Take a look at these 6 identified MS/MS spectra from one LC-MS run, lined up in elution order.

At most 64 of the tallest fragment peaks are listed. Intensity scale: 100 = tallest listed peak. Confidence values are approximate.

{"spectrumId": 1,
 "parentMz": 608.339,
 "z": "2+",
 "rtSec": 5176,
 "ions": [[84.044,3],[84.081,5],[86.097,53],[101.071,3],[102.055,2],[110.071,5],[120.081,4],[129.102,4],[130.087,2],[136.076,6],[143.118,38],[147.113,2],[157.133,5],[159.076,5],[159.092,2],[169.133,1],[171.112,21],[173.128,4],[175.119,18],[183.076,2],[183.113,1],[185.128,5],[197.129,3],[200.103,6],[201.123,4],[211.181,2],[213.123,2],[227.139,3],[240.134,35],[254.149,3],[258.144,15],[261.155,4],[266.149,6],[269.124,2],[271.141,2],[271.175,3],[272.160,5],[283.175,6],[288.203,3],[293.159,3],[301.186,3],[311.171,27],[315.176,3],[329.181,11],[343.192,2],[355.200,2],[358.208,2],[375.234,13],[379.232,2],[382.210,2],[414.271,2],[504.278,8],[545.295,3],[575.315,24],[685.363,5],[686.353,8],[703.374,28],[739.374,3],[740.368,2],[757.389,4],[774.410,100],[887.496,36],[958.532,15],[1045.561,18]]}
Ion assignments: y1 +R at 175.119, y2 +L at 288.203, y3 +S at 375.234, y4 +E at 504.278, y5 +A at 575.315, y6 +Q at 703.374, y7 +A at 774.410, y8 +I at 887.496, y9 +A at 958.532, y10 +S at 1045.561, b2 +GL at 171.112, b3 +S at 258.144, b4 +A at 329.181, y2-17 at 271.175, y3-17 at 358.208, y6-18 at 685.363, y6-17 at 686.353, y7-17 at 757.389, b3-18 at 240.134, b4-18 at 311.171, a2 at 143.118, a4 at 301.186, internal AI-28 at 157.133, internal SA at 159.076, internal LS-28 at 173.128, internal LS-18 at 183.113, internal AI at 185.128, internal AQ at 200.103, internal LS at 201.123, internal LSA-18 at 254.149, internal AQA at 271.141, internal LSA at 272.160, imm. E-18 at 84.044, imm. L/I at 86.097, imm. Q at 101.071, imm. E at 102.055
ID: GLSAIAQAESLR (confident, 99%)
Molecular formula: C51H90N16O18; Calculated monoisotopic mass: 1214.6619 Da; Explained intensity: 86%

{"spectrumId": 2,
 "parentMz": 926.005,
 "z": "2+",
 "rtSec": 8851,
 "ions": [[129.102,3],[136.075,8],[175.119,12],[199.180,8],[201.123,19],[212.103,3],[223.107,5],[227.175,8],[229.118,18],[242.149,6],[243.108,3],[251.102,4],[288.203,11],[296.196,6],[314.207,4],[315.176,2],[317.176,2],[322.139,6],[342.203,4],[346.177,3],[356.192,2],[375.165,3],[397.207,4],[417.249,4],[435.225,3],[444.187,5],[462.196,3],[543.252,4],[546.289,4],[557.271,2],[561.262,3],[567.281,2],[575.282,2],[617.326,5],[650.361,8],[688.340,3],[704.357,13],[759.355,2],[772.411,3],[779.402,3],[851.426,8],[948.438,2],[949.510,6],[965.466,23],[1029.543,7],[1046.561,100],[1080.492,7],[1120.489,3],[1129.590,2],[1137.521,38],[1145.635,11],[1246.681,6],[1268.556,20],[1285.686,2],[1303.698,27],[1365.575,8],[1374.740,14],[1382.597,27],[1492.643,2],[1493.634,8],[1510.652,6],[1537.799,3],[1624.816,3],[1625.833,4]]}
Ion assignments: y1 +R at 175.119, y2 +I at 288.203, y5 +QYA at 650.361, y6 +E at 779.402, y8 +GL at 949.510, y9 +P at 1046.561, y10 +V at 1145.635, y11 +T at 1246.681, y12 +G at 1303.698, y13 +A at 1374.740, y14 +Y at 1537.799, y15 +S at 1624.816, b2 +LL at 227.175, b3 +S at 314.207, y9-17 at 1029.543, y12-18 at 1285.686, b3-18 at 296.196, a2 at 199.180, internal LS at 201.123, internal SY-28 at 223.107, internal SY at 251.102, internal SYA at 322.139, internal PGLE at 397.207, internal LSYA at 435.225, imm. Y at 136.075, y15 iso1 at 1625.833
ID: LLSYAGTVPGLEQYAIR (confident, 99%)
Molecular formula: C85H135N21O25; Calculated monoisotopic mass: 1849.9938 Da; Explained intensity: 53%
Probable second peptide in the scan: DLLQNMGDNFSAEEIR, charge 2, m/z 926.43; its peaks: b2 at 229.118, b3 at 342.203, y4 at 546.289, y5 at 617.326, y6 at 704.357, y7 at 851.426, y8 at 965.466, y9 at 1080.492, y10 at 1137.521, y11 at 1268.556, y12 at 1382.597, y13 at 1510.652

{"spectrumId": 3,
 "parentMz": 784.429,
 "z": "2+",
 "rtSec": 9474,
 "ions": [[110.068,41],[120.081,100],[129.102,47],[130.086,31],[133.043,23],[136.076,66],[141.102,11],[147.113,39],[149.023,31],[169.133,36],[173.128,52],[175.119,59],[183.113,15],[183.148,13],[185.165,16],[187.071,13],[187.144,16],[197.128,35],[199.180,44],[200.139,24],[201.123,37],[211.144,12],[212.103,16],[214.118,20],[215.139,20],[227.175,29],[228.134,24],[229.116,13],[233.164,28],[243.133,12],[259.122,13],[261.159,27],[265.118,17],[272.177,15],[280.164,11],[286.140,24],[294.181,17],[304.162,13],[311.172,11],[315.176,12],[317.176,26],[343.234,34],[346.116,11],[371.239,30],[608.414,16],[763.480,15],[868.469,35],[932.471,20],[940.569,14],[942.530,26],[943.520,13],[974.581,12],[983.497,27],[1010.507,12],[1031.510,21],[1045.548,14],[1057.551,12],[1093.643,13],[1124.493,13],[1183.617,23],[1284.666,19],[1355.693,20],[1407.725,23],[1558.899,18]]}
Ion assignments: y1 +K at 147.113, y2 +F at 294.181, y8 at 1031.510, b2 +IL at 227.175, y1-18 at 129.102, y1-17 at 130.086, a2 at 199.180, imm. F at 120.081
ID: ILNPVFNETFVFK (fairly confident, 90%)
Molecular formula: C77H114N16O19; Calculated monoisotopic mass: 1566.8446 Da; Explained intensity: 21%

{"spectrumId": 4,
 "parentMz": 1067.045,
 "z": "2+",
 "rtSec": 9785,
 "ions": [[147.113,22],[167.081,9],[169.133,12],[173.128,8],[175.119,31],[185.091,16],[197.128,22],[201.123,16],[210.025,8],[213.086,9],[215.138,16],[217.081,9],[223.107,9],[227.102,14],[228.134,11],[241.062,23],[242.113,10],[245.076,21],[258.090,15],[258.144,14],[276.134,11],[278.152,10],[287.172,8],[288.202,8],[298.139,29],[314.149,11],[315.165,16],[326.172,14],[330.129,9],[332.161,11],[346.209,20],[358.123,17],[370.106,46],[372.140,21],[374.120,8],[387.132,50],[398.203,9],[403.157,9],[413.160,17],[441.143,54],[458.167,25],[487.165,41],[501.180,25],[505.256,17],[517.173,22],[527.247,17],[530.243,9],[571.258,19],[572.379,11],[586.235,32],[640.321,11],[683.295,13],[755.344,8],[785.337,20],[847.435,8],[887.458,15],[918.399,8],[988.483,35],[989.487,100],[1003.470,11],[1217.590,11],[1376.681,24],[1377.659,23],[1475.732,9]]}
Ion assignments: y1 +K at 147.113, y3 +AQ at 346.209, y5 +LI at 572.379, y7 +C[+57.0215]D at 847.435, y12 at 1376.681, y13 +V at 1475.732, b2 +IT at 215.138, y2-17 at 258.144, b2-18 at 197.128, b3-18 at 326.172, b6-18 at 527.247, b7-18 at 640.321
ID: ITESGGLVSDDIVC[+57.0215]DLIAQK (fairly confident, 90%)
Molecular formula: C90H153N23O34S; Calculated monoisotopic mass: 2132.0671 Da; Explained intensity: 16%

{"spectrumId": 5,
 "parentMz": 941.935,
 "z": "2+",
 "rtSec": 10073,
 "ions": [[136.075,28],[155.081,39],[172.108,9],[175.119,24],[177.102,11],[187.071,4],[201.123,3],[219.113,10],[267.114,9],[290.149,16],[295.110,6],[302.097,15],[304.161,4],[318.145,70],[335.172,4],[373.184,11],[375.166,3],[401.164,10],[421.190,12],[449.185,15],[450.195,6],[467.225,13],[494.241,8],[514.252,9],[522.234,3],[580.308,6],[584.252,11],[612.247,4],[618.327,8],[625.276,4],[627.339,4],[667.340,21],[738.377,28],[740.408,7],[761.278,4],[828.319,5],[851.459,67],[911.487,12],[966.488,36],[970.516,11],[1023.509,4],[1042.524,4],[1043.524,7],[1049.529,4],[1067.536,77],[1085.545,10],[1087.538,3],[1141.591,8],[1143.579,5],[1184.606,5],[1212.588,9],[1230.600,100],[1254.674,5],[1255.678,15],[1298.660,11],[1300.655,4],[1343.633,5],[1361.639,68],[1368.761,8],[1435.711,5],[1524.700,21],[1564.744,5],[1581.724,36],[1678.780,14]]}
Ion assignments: y1 +R at 175.119, y2 +E at 304.161, y3 +Y at 467.225, y4 +I at 580.308, y5 +S at 667.340, y6 +A at 738.377, y7 +L at 851.459, y8 +D at 966.488, y9 +T at 1067.536, y10 +Y at 1230.600, y11 +M at 1361.639, y12 +Y at 1524.700, y13 +G at 1581.724, y14 +P at 1678.780, b5 at 522.234, y3-17 at 450.195, y9-18 at 1049.529, y10-18 at 1212.588, y11-18 at 1343.633, a2 at 177.102, a5 at 494.241, internal PG at 155.081, internal SI at 201.123, internal YM-28 at 267.114, internal YM at 295.110, internal PGY at 318.145, internal PGYM at 449.185, internal PGYMY at 612.247, imm. Y at 136.075
ID: GFPGYMYTDLASIYER (confident, 99%)
Molecular formula: C87H123N19O26S; Calculated monoisotopic mass: 1881.8607 Da; Explained intensity: 73%

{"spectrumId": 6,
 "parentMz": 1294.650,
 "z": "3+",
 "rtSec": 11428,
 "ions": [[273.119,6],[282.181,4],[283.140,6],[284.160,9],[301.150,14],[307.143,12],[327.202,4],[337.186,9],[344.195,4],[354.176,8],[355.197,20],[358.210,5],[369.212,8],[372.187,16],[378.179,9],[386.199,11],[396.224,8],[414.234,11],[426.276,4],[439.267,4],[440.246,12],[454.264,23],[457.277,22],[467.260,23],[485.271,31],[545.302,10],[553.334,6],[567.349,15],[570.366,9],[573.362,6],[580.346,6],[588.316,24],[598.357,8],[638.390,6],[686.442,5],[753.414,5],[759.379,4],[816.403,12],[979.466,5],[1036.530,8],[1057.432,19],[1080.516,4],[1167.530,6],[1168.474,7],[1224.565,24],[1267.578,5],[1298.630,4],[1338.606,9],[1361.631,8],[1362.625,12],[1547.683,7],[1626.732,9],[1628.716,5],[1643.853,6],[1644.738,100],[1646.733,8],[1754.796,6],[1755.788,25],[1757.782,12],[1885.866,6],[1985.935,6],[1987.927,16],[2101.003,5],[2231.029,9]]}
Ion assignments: y2 +C[+57.0215]K at 307.143, y3 +A at 378.179, y5 +PL at 588.316, y7 +GN at 759.379, y8 +G at 816.403, y9 +Y at 979.466, y10 +T at 1080.516, y11 +S at 1167.530, y12 +G at 1224.565, y13 +H at 1361.631, y15 +GE at 1547.683, y16 +P at 1644.738, y18 +IQ at 1885.866, y21 +MLT at 2231.029, b5 at 386.199, b6 +V at 485.271, b7 +L at 598.357, y16-18 at 1626.732, y17-18 at 1754.796, y17-17 at 1755.788, b6-18 at 467.260, b7-18 at 580.346, a5 at 358.210, a6 at 457.277, internal PLA at 282.181, internal QPG at 283.140, internal PVS at 284.160, internal SGGV at 301.150, internal GGVL at 327.202, internal PVSA at 355.197, internal IQPG at 396.224, internal TIQP at 440.246, internal PVSAV at 454.264, internal PVSAVL at 567.349, y13 iso1 at 1362.625
ID: ALSGGVLPVSAVLADDSVMLTIQPGEHGSTYGGNPLAC[+57.0215]K (fairly confident, 90%)
Molecular formula: C168H273N45O56S2; Calculated monoisotopic mass: 3880.9339 Da; Explained intensity: 69%

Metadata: Species: Schistosoma mansoni. Sample conditions: material: male head; time: adult, 45 days after mouse infection; sex: male. The proteins had been digested by trypsin.